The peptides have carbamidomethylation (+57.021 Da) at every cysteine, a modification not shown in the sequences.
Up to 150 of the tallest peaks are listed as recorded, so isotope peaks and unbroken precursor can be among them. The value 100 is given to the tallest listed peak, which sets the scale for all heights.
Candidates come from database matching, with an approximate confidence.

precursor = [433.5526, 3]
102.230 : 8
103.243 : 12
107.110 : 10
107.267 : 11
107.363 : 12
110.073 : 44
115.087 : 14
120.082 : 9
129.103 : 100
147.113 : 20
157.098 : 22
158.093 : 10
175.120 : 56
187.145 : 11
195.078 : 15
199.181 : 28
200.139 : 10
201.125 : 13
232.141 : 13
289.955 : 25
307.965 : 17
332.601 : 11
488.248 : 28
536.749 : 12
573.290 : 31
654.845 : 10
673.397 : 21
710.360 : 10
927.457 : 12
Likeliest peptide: IITM[Oxidation]NHGFHGR
Estimated probability: 0.99
Also possible: n/a
Mass error: +0.8 ppm; Explained intensity: 36%; Bond coverage: 5 of 10; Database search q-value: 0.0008; Source protein: Acetylornithine aminotransferase 2 (argD2, Q7WDN7); Position in protein: 127-137; Species: Bordetella bronchiseptica; Measured neutral mass: 1297.636 Da; Residues whose order the peaks leave open: T3-N5, G7-H9
Assignments: y1 175.120, immonium H 110.073, y5 573.290, a2 199.181, y2 232.141, y9++ 536.749, y6 710.360, y1-NH3 158.093, immonium F 120.082

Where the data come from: Sample organism: Bordetella bronchiseptica. The study examines how Bordetella species cope with copper excess. Bacteria grown in Stainer-Scholte medium with or without 2 mM CuSO4 were analysed by shotgun proteomics of soluble and insoluble fractions to find copper-induced proteins. Recorded for this sample: material: cells; medium: Stainer-Scholte medium. Cleavage enzyme: trypsin. The peptides were measured on Q Exactive.